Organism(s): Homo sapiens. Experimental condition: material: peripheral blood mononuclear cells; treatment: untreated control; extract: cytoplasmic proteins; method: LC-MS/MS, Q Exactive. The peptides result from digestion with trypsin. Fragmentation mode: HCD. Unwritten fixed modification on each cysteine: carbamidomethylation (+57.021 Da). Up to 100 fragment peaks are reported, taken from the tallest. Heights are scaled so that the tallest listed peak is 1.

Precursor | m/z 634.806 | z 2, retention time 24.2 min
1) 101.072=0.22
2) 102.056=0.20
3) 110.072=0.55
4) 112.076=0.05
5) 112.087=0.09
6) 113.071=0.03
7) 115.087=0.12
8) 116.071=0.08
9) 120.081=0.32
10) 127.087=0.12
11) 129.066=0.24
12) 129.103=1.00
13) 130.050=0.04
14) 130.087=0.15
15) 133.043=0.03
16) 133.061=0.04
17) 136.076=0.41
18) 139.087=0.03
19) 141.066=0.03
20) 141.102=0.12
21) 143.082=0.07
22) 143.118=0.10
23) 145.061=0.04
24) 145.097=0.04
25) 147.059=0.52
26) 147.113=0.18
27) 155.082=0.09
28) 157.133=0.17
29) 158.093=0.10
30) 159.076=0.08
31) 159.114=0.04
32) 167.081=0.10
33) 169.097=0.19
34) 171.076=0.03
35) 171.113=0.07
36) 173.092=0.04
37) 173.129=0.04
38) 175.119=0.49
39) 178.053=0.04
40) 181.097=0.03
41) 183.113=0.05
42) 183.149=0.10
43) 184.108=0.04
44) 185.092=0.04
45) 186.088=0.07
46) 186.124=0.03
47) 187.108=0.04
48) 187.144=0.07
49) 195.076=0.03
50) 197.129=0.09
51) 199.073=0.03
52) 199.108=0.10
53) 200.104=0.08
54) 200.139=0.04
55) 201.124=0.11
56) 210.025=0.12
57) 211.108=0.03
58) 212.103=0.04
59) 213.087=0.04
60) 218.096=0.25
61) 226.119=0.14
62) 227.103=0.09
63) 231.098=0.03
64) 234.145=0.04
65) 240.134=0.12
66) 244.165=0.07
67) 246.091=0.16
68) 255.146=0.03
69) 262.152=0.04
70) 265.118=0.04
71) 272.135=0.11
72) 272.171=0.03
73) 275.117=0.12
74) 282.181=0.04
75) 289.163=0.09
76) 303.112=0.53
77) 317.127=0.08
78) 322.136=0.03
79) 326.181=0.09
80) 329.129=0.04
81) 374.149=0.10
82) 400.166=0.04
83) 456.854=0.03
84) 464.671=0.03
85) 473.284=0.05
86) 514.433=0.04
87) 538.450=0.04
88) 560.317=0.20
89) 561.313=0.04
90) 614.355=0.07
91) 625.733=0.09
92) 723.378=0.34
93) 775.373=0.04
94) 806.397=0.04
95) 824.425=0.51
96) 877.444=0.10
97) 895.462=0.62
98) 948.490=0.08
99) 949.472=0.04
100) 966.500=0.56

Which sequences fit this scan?
[+43.0058]-GAMAATYSALNR
Confidence: 0.99
Alternative assignments: -

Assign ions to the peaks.
y1 175.119 | y2 289.163 | y4 473.284 | y5 560.317 | y6 723.378 | y7 824.425 | y8 895.462 | y9 966.500 | b3 303.112 | b4 374.149 | y1-NH3 158.093 | y2-NH3 272.135 | y8-H2O 877.444 | y9-H2O 948.490 | y9-NH3 949.472 | a3 275.117 | R-NH3 immonium 112.087 | Y immonium 136.076